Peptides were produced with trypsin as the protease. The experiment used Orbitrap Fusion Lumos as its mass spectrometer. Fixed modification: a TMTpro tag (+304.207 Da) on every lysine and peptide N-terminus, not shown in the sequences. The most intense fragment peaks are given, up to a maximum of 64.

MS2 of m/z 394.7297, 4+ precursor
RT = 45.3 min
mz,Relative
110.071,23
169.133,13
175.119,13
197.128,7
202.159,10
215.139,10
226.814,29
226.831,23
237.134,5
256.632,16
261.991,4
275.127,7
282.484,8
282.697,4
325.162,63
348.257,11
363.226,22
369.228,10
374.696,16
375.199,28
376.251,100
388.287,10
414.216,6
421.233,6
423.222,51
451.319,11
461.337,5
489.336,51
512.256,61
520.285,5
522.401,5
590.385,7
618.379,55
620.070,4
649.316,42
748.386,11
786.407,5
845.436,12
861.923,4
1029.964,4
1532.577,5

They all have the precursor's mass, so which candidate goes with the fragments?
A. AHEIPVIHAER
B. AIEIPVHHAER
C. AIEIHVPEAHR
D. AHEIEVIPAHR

B, i.e. AIEIPVHHAER.

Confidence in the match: secure
Labelled peaks: Imm-H 110.071; int PV-CO 169.133; y1 175.119; int PV 197.128; int VH 237.134; y4^2+ 256.632; int HH 275.127; y7^3+ 282.484; y5^2+ 325.162; a1 348.257; y6^2+ 374.696; y3 375.199; b1 376.251; y7-H2O^2+ 414.216; y7^2+ 423.222; a2 461.337; b2 489.336; y4 512.256; a3 590.385; b3 618.379; y5 649.316; y6 748.386; y7 845.436